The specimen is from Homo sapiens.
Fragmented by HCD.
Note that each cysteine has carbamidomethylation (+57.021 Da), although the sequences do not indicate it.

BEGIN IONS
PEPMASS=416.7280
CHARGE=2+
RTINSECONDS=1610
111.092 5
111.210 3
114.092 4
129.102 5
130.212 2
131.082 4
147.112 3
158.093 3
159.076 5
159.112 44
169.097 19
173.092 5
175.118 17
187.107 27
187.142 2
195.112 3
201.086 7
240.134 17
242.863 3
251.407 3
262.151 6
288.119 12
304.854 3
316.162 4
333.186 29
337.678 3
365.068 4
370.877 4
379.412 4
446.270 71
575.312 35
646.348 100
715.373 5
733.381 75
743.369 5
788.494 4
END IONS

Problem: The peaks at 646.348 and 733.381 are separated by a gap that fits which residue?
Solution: The gap amounts to 87.033; the matching residue is serine (S) at residue mass 87.032.

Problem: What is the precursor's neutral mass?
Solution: Take the m/z, subtract 1.00728, multiply what remains by 2, and you get 831.441 Da.

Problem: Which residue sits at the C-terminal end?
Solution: That is arginine (R).

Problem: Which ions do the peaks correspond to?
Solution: 175.118: y1, 262.151: y2, 333.186: y3, 446.270: y4, 575.312: y5, 646.348: y6, 733.381: y7, 187.107: b2, 158.093: y1-17, 316.162: y3-17, 715.373: y7-18, 169.097: b2-18, 240.134: b3-18, 159.112: a2, 131.082: int. SA-28, 159.076: int. SA, 173.092: int. AE-28, 201.086: int. AE, 288.119: int. SAE

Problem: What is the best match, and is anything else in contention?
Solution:
#1 VSAEIASR [0.99]

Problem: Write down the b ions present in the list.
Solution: b2.